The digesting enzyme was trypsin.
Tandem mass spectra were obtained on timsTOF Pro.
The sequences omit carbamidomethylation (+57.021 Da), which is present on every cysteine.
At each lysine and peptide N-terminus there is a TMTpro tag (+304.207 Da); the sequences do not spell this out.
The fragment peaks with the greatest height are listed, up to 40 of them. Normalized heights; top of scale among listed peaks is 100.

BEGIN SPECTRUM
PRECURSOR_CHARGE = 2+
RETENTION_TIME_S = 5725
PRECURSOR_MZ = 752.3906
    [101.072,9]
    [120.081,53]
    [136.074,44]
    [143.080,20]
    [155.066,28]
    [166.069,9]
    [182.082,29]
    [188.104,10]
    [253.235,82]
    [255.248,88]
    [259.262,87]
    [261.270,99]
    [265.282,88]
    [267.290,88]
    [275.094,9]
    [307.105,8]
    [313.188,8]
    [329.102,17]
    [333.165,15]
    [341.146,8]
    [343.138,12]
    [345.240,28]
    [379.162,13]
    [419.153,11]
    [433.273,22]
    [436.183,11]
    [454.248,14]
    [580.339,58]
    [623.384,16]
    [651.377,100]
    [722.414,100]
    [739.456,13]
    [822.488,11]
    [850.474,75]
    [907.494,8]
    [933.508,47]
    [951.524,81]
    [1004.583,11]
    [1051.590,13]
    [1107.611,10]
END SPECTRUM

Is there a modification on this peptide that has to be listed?
No, none to report.

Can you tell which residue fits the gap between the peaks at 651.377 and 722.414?
The distance between the peaks is 71.037, which fits the residue mass of alanine (A), 71.037.

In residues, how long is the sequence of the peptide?
11 residues in total.

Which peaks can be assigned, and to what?
- 182.08: y1+ +Y
- 433.27: b1+ +Q
- 580.34: b2+ +F
- 651.38: b3+ +A
- 722.41: b4+ +A
- 850.47: b5+ +Q
- 951.52: b6+ +T
- 1107.61: b8+ +VG
- 379.16: y3-H2O+
- 436.18: y4-H2O+
- 933.51: b6-H2O+
- 623.38: a3+
- 143.08: int AA
- 101.07: imm Q
- 120.08: imm F
- 136.07: imm Y

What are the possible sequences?
QFAAQTVGNTY
Posterior probability: 0.99

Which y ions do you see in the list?
y1.

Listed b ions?
b1, b2, b3, b4, b5, b6 and b8.